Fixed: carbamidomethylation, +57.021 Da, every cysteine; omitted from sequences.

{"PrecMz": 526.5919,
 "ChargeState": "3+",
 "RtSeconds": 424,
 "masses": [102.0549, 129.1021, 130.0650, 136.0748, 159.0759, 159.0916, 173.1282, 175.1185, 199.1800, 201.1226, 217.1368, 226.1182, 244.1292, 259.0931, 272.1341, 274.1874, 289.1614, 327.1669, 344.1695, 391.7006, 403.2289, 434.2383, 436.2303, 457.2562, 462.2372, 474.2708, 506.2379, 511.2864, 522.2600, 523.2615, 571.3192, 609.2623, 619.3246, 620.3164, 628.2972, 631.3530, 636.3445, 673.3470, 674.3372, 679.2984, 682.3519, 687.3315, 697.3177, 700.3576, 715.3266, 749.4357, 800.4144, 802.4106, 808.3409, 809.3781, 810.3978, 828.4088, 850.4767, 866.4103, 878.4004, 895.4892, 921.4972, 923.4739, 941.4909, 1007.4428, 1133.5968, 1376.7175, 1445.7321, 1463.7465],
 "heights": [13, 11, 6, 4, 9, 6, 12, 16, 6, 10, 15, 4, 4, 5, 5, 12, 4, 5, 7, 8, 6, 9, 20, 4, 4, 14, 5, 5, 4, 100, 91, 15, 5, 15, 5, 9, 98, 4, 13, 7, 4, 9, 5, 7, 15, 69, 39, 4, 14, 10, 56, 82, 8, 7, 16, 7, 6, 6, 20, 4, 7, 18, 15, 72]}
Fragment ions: 175.1185 y1 +R; 274.1874 y2 +V; 403.2289 y3 +E; 474.2708 y4 +A; 571.3192 y5 +P; 700.3576 y6 +E; 434.2383 b4; 620.3164 b5 +W; 878.4004 b7 +EE; 1007.4428 b8 +E; 682.3519 y6-H2O; 102.0549 immonium E; 136.0748 immonium Y; 159.0916 immonium W
Plausible peptides: {"KAAYWEEEPAEVR": "99%"}
Chemical formula: C71H104N18O23 | Calculated mass: 1576.7522 Da | Precursor error: +1.1 ppm | Explained intensity: 20% | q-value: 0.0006 | Neutral mass: 1576.754 Da | Residues the ladder does not order: K1-Y4

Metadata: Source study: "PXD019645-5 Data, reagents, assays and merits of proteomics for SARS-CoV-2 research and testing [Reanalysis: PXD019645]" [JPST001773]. Cell lysate digested and fractionated offline (about 48 fractions); fractions analysed by LC-MS/MS on an Orbitrap Fusion Lumos, processed with MaxQuant. Proteins were subjected to digestion with trypsin. Which instrument? Orbitrap Fusion Lumos.